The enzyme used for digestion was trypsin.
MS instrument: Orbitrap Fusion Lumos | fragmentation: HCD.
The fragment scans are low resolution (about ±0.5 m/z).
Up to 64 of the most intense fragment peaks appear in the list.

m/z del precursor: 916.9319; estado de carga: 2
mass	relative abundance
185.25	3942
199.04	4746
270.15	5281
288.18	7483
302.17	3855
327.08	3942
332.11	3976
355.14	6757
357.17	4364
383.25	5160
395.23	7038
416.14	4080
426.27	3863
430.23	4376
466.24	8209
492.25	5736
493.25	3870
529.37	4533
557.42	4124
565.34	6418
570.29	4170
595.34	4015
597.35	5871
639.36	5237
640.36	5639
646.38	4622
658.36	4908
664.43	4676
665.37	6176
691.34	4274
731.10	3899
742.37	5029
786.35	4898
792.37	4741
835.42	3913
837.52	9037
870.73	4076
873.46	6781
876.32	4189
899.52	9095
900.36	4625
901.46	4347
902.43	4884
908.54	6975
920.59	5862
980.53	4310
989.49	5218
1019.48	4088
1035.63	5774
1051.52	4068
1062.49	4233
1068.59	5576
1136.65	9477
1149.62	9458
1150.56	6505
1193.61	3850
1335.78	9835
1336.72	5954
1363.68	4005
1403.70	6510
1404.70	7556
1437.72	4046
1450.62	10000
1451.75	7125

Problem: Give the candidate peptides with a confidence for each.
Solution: DGPLDWNDQQVVAGYR
Match confidence: very high, 99%

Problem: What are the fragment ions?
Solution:
- y12, 1450.62
- y11, 1335.78
- y10, 1149.62
- y4, 466.24
- y12 iso1, 1451.75
- y3, 395.23
- y10 iso1, 1150.56
- y5, 565.34
- y11 iso1, 1336.72
- y8, 920.59
- y9, 1035.63
- b3, 270.15
- b4, 383.25
- y7, 792.37
- y6, 664.43
- y6-H2O, 646.38

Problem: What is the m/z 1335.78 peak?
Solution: The peak at m/z 1335.78 is assigned to y11, which represents the last 11 residues (WNDQQVVAGYR), charge 1+.

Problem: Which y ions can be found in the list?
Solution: y3, y4, y5, y6, y7, y8, y9, y10, y11 and y12.

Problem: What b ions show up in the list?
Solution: b3 and b4.